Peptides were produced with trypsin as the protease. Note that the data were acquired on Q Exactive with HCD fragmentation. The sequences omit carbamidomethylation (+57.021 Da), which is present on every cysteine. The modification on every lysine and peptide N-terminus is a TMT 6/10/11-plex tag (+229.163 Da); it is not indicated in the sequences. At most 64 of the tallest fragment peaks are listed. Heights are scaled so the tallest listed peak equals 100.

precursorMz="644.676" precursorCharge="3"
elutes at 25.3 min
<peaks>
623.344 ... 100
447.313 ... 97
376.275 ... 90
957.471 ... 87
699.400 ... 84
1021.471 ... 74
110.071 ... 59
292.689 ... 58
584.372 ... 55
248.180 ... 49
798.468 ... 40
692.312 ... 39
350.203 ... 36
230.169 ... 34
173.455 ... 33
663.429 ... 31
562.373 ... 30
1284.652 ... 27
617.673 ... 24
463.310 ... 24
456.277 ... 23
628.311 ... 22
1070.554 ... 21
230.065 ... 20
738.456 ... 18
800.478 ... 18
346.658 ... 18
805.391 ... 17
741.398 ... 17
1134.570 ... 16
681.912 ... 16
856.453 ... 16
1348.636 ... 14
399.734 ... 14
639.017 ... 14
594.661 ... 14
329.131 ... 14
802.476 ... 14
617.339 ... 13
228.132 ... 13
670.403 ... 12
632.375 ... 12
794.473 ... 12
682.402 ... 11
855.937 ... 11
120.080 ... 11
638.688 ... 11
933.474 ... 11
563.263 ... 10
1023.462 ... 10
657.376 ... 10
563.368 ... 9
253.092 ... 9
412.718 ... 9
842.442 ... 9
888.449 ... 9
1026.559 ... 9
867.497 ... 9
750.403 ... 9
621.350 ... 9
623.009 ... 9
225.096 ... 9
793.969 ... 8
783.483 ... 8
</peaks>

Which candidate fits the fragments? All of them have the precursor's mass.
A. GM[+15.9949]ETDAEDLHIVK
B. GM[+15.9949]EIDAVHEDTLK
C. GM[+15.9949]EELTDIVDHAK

GM[+15.9949]EELTDIVDHAK, option C.

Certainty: 0.99
Marked peaks: H immonium 110.071 | int DH-CO 225.096 | intact tag 230.169 | int DH 253.092 | y3²⁺ 292.689 | y4²⁺ 350.203 | y1 376.275 | y5²⁺ 399.734 | y2 447.313 | y6²⁺ 456.277 | b3 563.263 | y3 584.372 | precursor-CH4SO³⁺ 623.344 | b4-CH4SO 628.311 | b4 692.312 | y4 699.400 | y11-NH3²⁺ 741.398 | y5 798.468 | b5 805.391 | b6-CH4SO 842.442 | b7-CH4SO 957.471 | b7 1021.471 | b8-CH4SO 1070.554 | b8 1134.570 | b10-CH4SO 1284.652 | b10 1348.636